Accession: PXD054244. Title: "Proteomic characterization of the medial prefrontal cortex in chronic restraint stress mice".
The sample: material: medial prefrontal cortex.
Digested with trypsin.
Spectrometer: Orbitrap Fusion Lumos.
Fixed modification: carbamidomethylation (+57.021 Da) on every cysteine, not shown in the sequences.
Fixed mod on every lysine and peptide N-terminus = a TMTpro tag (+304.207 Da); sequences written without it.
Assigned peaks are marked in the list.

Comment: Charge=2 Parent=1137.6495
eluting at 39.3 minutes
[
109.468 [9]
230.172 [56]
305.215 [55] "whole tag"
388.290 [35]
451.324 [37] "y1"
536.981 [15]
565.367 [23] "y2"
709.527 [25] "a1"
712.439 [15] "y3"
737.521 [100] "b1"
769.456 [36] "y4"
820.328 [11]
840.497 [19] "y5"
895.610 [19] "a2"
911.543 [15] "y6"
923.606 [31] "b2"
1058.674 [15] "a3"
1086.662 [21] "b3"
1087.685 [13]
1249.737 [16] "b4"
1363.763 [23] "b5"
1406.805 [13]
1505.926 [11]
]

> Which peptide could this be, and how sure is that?
KWYYNAAGFNK
Posterior probability: 99%
Close rivals: none in contention

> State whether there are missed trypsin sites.
1 missed: after K1.

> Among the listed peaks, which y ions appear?
y1, y2, y3, y4, y5 and y6.

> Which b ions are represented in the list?
b1, b2, b3, b4 and b5.

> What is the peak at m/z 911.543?
m/z 911.543 is y6: the last 6 residues (AAGFNK), charge 1+.